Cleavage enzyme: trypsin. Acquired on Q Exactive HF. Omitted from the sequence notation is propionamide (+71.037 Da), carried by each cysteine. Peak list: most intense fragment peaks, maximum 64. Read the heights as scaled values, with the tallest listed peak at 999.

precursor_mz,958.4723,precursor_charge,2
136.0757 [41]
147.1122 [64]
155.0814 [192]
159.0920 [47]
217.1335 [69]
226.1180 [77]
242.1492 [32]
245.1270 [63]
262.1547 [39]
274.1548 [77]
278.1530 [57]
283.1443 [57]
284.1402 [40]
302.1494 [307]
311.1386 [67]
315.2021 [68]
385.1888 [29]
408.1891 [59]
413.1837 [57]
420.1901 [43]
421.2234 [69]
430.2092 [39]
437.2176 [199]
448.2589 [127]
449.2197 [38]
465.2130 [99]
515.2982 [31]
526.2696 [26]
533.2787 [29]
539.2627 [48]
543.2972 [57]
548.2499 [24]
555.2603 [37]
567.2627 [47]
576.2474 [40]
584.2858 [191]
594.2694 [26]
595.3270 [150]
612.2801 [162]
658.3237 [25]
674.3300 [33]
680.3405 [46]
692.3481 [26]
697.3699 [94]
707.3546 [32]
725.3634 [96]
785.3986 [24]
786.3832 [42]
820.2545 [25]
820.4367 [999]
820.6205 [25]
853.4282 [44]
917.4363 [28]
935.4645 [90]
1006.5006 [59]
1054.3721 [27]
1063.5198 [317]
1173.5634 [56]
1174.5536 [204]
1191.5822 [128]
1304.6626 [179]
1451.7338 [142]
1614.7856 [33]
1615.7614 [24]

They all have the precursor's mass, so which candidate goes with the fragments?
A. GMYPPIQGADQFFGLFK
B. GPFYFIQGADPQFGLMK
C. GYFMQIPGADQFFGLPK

Answer: B
Series b and y, matched ions: 1 for A, 18 for B and 1 for C.

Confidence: confident
Interpreted peaks: 136.08: Y immonium, 147.11: y1, 155.08: b2, 217.13: internal PF-CO, 226.12: internal PQ, 242.15: internal IQ, 245.13: internal PF, 274.15: a3, 278.15: y2, 283.14: internal FY-CO, 284.14: b3-H2O, 302.15: b3, 311.14: internal FY, 408.19: internal PFY, 430.21: internal PQFG, 437.22: a4, 448.26: y4, 449.22: internal FGLM, 465.21: b4, 555.26: internal PFYF, 584.29: a5, 594.27: b5-H2O, 595.33: y5, 612.28: b5, 674.33: internal PQFGLM, 697.37: a6, 707.35: b6-H2O, 725.36: b6, 820.44: y7, 853.43: b7, 935.46: y8, 1006.50: y9, 1063.52: y10, 1173.56: y11-H2O, 1174.55: y11-NH3, 1191.58: y11, 1304.66: y12, 1451.73: y13, 1614.79: y14